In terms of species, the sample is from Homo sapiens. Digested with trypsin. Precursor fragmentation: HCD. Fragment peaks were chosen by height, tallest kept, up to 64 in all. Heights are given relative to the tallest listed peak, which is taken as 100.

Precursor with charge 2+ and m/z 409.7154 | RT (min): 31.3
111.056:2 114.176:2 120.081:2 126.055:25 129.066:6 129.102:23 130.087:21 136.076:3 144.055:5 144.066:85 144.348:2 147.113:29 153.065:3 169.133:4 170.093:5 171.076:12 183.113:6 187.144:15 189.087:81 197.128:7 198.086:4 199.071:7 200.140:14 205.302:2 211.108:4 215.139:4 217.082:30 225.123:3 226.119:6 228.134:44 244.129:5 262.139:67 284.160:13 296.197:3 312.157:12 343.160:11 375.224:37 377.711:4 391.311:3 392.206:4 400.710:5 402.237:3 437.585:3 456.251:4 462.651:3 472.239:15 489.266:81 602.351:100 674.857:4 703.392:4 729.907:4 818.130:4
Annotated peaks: 147.113 (y1), 262.139 (y2), 375.224 (y3), 489.266 (y4), 602.351 (y5), 703.392 (y6), 217.082 (b2), 129.102 (y1-18), 130.087 (y1-17), 244.129 (y2-18), 472.239 (y4-17), 199.071 (b2-18), 312.157 (b3-18), 189.087 (a2), 400.710 (precursor-18(2+)), 187.144 (internal TL-28), 197.128 (internal TL-18), 200.140 (internal LN-28), 215.139 (internal TL), 228.134 (internal LN), 343.160 (internal NID)
Shortlist:
- N(+0.98)TLNIDK: 0.99
Modified residues: deamidation on N1; Monoisotopic mass: 817.4181 Da; Precursor error: -2.3 ppm; Share of listed intensity explained: 72%; Bond coverage: 6 of 6; Source protein: Nucleoporin p58/p45 (NUP58, Q9BVL2); Protein positions: 304-310; Precursor neutral mass: 817.416 Da; Stretches of unproven order: none